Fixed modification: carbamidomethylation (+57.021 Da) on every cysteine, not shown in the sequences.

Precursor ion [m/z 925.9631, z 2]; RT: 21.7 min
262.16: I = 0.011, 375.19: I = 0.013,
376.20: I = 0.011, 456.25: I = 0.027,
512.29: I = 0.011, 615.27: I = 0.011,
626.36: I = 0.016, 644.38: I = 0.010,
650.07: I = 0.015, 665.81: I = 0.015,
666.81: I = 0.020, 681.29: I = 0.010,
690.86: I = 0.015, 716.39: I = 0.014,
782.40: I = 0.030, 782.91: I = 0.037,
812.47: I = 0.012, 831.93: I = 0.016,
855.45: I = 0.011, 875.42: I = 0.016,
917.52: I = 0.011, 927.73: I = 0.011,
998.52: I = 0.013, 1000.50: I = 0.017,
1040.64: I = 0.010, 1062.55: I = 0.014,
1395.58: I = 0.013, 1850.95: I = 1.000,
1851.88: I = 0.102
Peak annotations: {"262.16": "y2", "782.40": "y14 2+", "831.93": "y15 2+", "375.19": "b4", "716.39": "b7", "456.25": "b5-H2O", "1850.95": "prec", "782.91": "y14 2+ iso1"}
Candidate sequences: {"STVSVIEHKDSGVYSSR": "90%"}
Modified residues: none | Elemental formula: C78H127N23O29 | Bonds covered: 5 of 16 | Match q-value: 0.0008 | Precursor neutral mass: 1849.912 Da | Stretches of unproven order: S1-T2, V5-E7, H8-S15, S16-R17

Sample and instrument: Origin (species): Arabidopsis thaliana. Sample details: material: seedlings; time: 10 days; extract: anti-GFP immunoprecipitation. Digestion was done with trypsin. Setup: timsTOF Pro, CID.